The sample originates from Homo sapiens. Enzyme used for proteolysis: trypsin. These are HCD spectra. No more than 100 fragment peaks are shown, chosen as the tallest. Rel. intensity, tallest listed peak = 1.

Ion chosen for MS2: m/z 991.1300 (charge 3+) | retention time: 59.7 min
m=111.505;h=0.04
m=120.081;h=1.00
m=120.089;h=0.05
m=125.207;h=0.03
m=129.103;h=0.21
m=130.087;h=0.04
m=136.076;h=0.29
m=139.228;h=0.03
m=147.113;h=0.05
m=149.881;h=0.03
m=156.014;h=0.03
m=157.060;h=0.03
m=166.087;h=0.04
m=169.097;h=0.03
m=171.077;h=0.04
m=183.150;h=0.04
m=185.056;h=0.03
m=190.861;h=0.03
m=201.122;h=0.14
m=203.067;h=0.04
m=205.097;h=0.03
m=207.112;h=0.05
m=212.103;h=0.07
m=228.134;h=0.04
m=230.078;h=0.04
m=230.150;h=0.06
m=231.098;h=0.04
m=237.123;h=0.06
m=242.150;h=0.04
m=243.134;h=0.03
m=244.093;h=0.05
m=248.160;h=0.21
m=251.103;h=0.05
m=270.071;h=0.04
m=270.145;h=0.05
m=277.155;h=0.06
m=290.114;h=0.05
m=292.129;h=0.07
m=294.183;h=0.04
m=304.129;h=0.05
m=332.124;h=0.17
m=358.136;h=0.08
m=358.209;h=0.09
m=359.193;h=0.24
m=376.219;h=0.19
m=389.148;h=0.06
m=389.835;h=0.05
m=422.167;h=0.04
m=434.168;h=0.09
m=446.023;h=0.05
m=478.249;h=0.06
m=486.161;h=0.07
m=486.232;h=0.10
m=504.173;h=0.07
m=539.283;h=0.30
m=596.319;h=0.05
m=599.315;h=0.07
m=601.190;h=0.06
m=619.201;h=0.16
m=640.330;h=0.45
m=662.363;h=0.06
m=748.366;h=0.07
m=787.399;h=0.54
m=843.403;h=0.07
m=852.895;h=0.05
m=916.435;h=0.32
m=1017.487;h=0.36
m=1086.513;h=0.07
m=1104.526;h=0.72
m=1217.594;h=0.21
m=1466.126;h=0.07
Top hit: DSFGNDYIENLKQNDISTEFTYQTK at M+1 - 85%
PTMs: none
Chemical formula: C130H192N32O48
Monoisotopic mass: 2969.3567 Da
Backbone bonds with an ion: 11 of 24
Protein match: Ribokinase (RBKS, Q9H477)
Fragment assignments:
ion	m/z
immonium F	120.08
y9	1104.53
y6	787.40
y5	640.33
y8	1017.49
y7	916.44
y4	539.28
immonium Y	136.08
y3-NH3	359.19
y10	1217.59
y2	248.16
y1-H2O	129.10
y3	376.22
b3-H2O	332.12
b6-NH3	619.20
int IS	201.12
int KQND	486.23
y3-H2O	358.21
int FGND	434.17
int QND	358.14
y14-NH3++	843.40
y9-H2O	1086.51
b5-NH3	504.17
int YQ	292.13
y2-H2O	230.15
b4-H2O	389.15
int YI	277.16
y4++	270.15
y1	147.11
int EN	244.09
b2	203.07
int ND	230.08
int TE	231.10
y1-NH3	130.09
int NL	228.13
int IE	243.13
int FG	205.10
b2-H2O	185.06